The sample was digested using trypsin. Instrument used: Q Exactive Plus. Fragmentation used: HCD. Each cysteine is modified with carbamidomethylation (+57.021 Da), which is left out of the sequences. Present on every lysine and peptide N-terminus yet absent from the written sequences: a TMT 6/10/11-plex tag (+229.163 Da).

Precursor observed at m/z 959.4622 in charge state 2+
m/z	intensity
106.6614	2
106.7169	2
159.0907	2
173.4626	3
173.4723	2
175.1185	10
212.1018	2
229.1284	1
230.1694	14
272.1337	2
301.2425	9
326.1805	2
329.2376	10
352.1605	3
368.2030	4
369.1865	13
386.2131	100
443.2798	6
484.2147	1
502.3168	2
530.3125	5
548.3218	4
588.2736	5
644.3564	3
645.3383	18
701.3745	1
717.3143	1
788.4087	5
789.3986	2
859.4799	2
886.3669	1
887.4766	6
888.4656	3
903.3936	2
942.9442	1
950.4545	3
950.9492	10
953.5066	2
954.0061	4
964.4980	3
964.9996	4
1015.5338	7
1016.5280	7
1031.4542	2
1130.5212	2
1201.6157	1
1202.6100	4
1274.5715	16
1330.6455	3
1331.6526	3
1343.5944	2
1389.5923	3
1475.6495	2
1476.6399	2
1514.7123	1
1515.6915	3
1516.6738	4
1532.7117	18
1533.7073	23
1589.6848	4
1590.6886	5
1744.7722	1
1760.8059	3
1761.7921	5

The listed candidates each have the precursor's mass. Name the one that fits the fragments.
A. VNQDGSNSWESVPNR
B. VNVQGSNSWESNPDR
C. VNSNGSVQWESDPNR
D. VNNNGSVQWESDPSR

VNSNGSVQWESDPNR, choice C.

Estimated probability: 99%
Peak assignments: 159.0907 is imm W, 175.1185 is y1, 212.1018 is internal PN, 230.1694 is intact tag, 272.1337 is y2-NH3, 301.2425 is a1, 329.2376 is b1, 368.2030 is y3-H2O, 369.1865 is y3-NH3, 386.2131 is y3, 443.2798 is b2, 484.2147 is y4-NH3, 502.3168 is a3, 530.3125 is b3, 588.2736 is y5, 644.3564 is b4, 701.3745 is b5, 717.3143 is y6, 788.4087 is b6, 859.4799 is a7, 886.3669 is y7-NH3, 887.4766 is b7, 903.3936 is y7, 950.4545 is precursor-H2O²⁺, 950.9492 is precursor-NH3²⁺, 1015.5338 is b8, 1031.4542 is y8, 1130.5212 is y9, 1201.6157 is b9, 1274.5715 is y11, 1330.6455 is b10, 1331.6526 is b10 M+1, 1475.6495 is y13, 1514.7123 is b12-H2O, 1515.6915 is b12-NH3, 1532.7117 is b12, 1533.7073 is b12 M+1, 1589.6848 is y14, 1590.6886 is y14 M+1